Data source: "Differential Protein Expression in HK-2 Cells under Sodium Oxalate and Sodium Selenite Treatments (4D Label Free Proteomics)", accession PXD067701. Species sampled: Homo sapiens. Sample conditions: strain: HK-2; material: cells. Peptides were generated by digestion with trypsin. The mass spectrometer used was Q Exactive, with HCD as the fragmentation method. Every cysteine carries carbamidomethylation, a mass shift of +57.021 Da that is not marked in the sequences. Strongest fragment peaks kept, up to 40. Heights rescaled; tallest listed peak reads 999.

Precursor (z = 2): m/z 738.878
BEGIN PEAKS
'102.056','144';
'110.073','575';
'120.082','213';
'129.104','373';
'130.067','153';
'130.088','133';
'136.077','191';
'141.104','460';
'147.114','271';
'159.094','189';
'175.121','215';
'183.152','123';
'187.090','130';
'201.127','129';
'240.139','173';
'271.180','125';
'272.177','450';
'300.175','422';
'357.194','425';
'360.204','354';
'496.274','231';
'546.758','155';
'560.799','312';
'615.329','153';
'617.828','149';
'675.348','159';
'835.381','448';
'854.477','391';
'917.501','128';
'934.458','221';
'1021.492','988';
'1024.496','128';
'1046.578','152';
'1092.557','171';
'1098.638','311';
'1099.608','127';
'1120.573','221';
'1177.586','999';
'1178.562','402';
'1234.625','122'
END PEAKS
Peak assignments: 175.121 y1 +R; 360.204 y3 +GQ; 675.348 y6 +TVD; 835.381 y7 +C; 934.458 y8 +V; 1021.492 y9 +S; 1120.573 y10 +V; 1177.586 y11 +G; 300.175 b2 +LW; 357.194 b3 +G; 272.177 a2; 201.127 internal-TV; 159.094 immonium W
Best candidate: LWGVSVCTVDGQR
Est. probability: 99%
Modifications: only the fixed ones
Explained intensity: 47%
Bonds covered: 8 of 12
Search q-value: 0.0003
Cleavage: one end was not made by the enzyme